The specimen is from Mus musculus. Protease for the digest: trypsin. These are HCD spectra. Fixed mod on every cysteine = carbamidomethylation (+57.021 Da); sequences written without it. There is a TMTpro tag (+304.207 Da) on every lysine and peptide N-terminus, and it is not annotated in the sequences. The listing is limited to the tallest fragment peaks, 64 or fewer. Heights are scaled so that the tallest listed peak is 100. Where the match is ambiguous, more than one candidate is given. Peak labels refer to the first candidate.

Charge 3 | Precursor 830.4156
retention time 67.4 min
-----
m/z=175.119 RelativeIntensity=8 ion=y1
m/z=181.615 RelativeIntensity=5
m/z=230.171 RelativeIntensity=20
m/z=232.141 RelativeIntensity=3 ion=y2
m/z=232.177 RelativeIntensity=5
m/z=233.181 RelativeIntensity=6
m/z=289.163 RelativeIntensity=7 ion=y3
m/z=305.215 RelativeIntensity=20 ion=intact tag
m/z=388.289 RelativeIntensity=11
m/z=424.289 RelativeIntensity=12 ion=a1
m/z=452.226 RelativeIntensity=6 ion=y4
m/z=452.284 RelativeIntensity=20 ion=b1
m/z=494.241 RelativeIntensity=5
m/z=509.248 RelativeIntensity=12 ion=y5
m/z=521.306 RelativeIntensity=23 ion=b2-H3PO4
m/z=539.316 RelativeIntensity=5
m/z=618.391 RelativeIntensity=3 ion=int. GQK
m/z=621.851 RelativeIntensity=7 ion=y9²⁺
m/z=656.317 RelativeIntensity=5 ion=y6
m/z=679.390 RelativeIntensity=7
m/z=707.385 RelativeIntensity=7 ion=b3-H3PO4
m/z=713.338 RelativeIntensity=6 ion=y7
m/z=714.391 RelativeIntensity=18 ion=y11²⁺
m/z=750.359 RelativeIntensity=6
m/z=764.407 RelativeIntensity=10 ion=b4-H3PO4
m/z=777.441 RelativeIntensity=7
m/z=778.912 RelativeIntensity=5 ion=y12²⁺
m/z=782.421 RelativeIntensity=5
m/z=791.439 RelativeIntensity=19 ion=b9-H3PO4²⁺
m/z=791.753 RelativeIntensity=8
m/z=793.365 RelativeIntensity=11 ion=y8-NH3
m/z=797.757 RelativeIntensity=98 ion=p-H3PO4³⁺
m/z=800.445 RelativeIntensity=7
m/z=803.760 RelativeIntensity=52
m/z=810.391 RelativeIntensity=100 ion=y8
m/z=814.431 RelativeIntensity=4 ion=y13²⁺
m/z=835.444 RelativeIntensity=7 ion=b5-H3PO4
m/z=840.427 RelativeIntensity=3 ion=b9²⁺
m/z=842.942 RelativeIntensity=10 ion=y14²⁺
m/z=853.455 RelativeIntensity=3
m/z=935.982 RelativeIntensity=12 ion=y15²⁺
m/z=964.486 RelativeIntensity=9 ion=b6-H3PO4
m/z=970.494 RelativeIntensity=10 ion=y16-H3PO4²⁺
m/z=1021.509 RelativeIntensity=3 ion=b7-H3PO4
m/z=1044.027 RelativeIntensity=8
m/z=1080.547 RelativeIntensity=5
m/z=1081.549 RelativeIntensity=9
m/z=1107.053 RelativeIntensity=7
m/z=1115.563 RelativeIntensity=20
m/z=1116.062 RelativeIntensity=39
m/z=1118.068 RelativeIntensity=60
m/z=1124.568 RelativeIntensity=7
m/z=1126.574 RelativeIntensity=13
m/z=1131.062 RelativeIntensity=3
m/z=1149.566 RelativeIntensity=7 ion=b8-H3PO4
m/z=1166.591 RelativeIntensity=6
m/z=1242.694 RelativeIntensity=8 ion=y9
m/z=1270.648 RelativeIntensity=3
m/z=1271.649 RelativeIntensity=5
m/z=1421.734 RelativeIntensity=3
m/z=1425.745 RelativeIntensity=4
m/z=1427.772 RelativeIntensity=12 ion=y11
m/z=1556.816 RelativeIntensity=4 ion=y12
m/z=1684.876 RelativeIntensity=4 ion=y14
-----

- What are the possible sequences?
  FS[Phospho]WGAEGQKPGFGYGGR
Reliability: 0.99

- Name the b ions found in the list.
  b1 and b9.

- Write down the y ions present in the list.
  y1, y2, y3, y4, y5, y6, y7, y8, y9, y11, y12, y13, y14 and y15.

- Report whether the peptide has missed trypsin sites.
  None present.

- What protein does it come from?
  Isoform 4 of Myelin basic protein (Mbp, P04370-4), residues 138 to 154 (other genes whose proteins hold it: 1).